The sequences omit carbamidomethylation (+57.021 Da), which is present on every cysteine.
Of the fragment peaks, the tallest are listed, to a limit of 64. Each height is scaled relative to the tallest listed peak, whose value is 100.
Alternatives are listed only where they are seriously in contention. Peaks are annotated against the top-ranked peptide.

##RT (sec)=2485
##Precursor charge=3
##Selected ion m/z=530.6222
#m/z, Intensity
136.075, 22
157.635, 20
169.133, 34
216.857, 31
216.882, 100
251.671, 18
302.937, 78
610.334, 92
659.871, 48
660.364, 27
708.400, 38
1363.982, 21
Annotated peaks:
610.334 → y14++
659.871 → y15++
708.400 → y16++
Peptide matches: {"SSPVGGGPRGPAGPALGR": "tentative, 60%"}

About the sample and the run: Sample species: Homo sapiens. Experimental condition: strain: HEK293; material: cells; extract: FLAG immunoprecipitation. Cleavage enzyme: trypsin. How were the spectra acquired? On Q Exactive HF, using HCD.